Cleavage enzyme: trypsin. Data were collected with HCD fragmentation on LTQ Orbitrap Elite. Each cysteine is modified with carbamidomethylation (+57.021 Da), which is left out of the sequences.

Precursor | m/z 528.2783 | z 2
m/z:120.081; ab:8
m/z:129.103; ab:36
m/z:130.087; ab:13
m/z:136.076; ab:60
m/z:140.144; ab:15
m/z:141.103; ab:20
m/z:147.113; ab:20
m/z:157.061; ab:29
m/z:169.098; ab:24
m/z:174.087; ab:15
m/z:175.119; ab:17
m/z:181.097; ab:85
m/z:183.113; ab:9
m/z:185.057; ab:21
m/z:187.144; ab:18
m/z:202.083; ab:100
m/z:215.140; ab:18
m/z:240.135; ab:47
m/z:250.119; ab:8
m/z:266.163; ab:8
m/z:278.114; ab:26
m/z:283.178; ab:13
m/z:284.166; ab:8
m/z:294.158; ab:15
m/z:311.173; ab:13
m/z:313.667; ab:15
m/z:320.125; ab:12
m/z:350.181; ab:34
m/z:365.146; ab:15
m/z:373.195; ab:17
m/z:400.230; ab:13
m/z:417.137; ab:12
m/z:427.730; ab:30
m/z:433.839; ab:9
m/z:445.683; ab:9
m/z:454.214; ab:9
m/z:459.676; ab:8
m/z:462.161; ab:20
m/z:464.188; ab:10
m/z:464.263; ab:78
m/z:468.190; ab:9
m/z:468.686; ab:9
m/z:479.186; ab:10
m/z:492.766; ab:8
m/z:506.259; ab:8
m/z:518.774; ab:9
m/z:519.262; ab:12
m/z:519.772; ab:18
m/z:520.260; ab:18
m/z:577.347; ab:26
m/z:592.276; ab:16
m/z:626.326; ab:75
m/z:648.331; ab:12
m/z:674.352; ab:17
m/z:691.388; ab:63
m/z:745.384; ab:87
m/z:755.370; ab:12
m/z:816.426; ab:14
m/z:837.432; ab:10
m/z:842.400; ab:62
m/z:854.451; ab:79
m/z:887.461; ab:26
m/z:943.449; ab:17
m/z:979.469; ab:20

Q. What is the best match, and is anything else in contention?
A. APAAPAAETTR (almost certain, 99%)

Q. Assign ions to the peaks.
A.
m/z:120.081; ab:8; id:?
m/z:129.103; ab:36; id:?
m/z:130.087; ab:13; id:?
m/z:136.076; ab:60; id:?
m/z:140.144; ab:15; id:?
m/z:141.103; ab:20; id:a2
m/z:147.113; ab:20; id:?
m/z:157.061; ab:29; id:?
m/z:169.098; ab:24; id:b2
m/z:174.087; ab:15; id:?
m/z:175.119; ab:17; id:y1
m/z:181.097; ab:85; id:?
m/z:183.113; ab:9; id:?
m/z:185.057; ab:21; id:?
m/z:187.144; ab:18; id:?
m/z:202.083; ab:100; id:?
m/z:215.140; ab:18; id:?
m/z:240.135; ab:47; id:b3
m/z:250.119; ab:8; id:?
m/z:266.163; ab:8; id:?
m/z:278.114; ab:26; id:?
m/z:283.178; ab:13; id:a4
m/z:284.166; ab:8; id:?
m/z:294.158; ab:15; id:?
m/z:311.173; ab:13; id:b4
m/z:313.667; ab:15; id:?
m/z:320.125; ab:12; id:?
m/z:350.181; ab:34; id:?
m/z:365.146; ab:15; id:?
m/z:373.195; ab:17; id:y7++
m/z:400.230; ab:13; id:?
m/z:417.137; ab:12; id:?
m/z:427.730; ab:30; id:?
m/z:433.839; ab:9; id:?
m/z:445.683; ab:9; id:?
m/z:454.214; ab:9; id:?
m/z:459.676; ab:8; id:?
m/z:462.161; ab:20; id:?
m/z:464.188; ab:10; id:?
m/z:464.263; ab:78; id:?
m/z:468.190; ab:9; id:?
m/z:468.686; ab:9; id:?
m/z:479.186; ab:10; id:?
m/z:492.766; ab:8; id:y10++
m/z:506.259; ab:8; id:y4
m/z:518.774; ab:9; id:?
m/z:519.262; ab:12; id:?
m/z:519.772; ab:18; id:p-NH3++
m/z:520.260; ab:18; id:?
m/z:577.347; ab:26; id:?
m/z:592.276; ab:16; id:?
m/z:626.326; ab:75; id:?
m/z:648.331; ab:12; id:y6
m/z:674.352; ab:17; id:?
m/z:691.388; ab:63; id:?
m/z:745.384; ab:87; id:y7
m/z:755.370; ab:12; id:?
m/z:816.426; ab:14; id:y8
m/z:837.432; ab:10; id:?
m/z:842.400; ab:62; id:?
m/z:854.451; ab:79; id:?
m/z:887.461; ab:26; id:y9
m/z:943.449; ab:17; id:?
m/z:979.469; ab:20; id:?